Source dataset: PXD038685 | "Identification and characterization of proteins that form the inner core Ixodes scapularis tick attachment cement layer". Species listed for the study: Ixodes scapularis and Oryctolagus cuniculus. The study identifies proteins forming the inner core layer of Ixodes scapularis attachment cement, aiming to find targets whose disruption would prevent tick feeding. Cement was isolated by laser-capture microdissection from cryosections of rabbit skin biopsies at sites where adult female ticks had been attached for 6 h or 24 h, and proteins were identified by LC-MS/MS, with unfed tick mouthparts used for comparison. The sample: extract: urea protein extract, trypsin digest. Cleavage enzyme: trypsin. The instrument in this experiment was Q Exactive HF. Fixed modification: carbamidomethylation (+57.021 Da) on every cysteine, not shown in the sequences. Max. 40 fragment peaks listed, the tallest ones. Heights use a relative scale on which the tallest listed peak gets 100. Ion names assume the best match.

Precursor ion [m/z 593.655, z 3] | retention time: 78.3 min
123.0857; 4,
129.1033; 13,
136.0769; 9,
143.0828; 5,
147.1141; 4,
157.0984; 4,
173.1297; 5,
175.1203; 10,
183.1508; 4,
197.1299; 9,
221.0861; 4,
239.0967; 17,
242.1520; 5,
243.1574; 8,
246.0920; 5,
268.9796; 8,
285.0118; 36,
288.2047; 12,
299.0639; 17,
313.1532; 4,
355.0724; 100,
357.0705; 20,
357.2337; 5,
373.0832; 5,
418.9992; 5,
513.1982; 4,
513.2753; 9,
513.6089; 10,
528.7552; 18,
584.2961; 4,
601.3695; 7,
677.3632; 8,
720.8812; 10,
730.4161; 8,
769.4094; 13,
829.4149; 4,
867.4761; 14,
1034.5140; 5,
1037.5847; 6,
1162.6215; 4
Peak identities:
175.1203	y1 +R
288.2047	y2 +L
601.3695	y5 +ALE
730.4161	y6 +E
867.4761	y7 +H
1037.5847	y9 +GI
677.3632	y13^2
720.8812	y14^2 +S
769.4094	y15^2 +P
513.2753	y15^3
143.0828	b2 +AA
242.1520	b3 +V
313.1532	PSGA internal
513.6089	y15^3+i
Leading candidate: AAVPSGASTGIHEALELR
Confidence in the match: 0.99
Intensity explained: 27%; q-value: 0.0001; Measured neutral mass: 1777.943 Da